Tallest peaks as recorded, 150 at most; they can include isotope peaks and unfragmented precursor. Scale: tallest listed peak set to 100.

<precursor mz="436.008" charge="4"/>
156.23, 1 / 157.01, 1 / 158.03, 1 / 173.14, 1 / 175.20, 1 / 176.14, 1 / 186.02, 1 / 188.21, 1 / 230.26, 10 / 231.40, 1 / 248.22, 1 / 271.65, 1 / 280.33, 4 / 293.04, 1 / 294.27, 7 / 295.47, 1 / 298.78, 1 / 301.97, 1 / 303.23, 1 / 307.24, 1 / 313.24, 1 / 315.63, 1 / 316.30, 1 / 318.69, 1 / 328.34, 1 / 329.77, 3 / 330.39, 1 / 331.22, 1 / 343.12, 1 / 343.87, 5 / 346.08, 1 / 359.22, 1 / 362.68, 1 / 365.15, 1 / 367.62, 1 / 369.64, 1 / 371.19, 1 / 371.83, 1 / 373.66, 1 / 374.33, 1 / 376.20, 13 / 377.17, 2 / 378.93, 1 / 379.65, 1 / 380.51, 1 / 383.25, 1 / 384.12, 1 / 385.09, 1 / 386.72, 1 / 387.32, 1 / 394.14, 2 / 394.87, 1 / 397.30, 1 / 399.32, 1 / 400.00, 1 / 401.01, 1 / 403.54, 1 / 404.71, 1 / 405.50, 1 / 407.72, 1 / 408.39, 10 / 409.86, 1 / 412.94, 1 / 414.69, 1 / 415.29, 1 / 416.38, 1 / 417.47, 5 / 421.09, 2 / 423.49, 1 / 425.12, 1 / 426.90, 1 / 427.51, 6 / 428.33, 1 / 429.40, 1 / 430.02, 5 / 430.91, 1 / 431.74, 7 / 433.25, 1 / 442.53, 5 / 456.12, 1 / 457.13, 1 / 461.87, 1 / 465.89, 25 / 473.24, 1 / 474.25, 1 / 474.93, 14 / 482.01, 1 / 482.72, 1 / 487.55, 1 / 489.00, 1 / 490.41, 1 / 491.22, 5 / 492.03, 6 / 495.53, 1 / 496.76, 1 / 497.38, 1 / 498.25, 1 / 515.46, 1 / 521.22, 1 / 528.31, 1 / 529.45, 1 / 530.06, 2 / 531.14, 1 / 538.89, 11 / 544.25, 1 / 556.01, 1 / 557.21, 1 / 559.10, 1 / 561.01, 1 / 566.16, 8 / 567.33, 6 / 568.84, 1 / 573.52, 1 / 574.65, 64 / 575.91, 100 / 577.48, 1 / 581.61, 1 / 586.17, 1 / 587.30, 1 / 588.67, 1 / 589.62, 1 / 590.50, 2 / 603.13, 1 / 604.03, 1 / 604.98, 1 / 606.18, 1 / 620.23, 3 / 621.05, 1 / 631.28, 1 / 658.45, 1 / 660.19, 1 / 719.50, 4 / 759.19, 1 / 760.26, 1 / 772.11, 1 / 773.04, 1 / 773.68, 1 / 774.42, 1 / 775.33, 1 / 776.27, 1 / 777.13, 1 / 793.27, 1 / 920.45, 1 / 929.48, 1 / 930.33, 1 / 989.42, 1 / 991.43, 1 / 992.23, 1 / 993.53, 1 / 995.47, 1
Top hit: (tmt)-DANTQVHTLRK(tmt) [probable, 90%]
PTMs: a TMT 6/10/11-plex tag on the N-terminus and a TMT 6/10/11-plex tag on K11
Elemental formula: C69[13C]8H131N21[15N]2O22
Calculated mass: 1740.0048 Da
Share of listed intensity explained: 10%
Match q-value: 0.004
Taxon: Mus musculus
Observed mass: 1740.003 Da
Order not shown by the fragments: D1-Q5, H7-R10
Peak labels:
376.20	y1
377.17	y1+i
430.02	b6^2
431.74	parent-H2O^4
442.53	y5^2
492.03	y6^2

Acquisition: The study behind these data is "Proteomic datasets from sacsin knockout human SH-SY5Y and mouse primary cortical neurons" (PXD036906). The biological material was derived from Mus musculus. For digestion, trypsin was used. Fragmentation used: CID. Low-resolution MS/MS; allow 0.5 m/z on fragment masses.